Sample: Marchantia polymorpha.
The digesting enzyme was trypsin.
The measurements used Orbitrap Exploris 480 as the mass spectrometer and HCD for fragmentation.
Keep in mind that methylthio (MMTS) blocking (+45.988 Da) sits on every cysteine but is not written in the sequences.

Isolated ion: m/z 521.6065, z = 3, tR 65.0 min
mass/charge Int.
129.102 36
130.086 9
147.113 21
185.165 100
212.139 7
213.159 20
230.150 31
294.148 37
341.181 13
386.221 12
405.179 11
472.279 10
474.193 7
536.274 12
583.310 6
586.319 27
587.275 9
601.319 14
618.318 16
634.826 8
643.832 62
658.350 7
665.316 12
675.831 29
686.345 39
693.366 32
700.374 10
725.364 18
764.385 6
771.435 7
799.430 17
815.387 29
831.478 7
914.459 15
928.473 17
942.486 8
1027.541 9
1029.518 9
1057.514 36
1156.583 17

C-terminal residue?
Lysine, symbol K.

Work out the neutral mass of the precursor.
1561.798 Da [(m/z − 1.00728) × 3].

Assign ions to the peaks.
ion	m/z
y(1)	147.11
y(2)	294.15
y(4)	536.27
y(5)	665.32
y(6)	764.39
y(10) 2+	618.32
y(11) 2+	675.83
y(12) 2+	725.36
b(2)	213.16
b(6)	686.35
b(7)	799.43
b(9)	1027.54
y(1)-H2O	129.10
y(1)-NH3	130.09
y(2)-CH4SO	230.15
y(3)-H2O	405.18
y(4)-CH4SO	472.28
y(5)-CH4SO	601.32
y(10)-CH4SO 2+	586.32
y(11)-CH4SO 2+	643.83
y(12)-CH4SO 2+	693.37
a(2)	185.17
a(6)	658.35
a(7)	771.44
internal DSRD	474.19

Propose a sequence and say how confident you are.
LVDSRDIVELEM(ox)K
Confidence: 99%
Alternative assignments: n/a

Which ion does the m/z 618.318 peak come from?
You are looking at y(10) 2+ at m/z 618.318, which corresponds to the last 10 residues (SRDIVELEMK), charge 2+.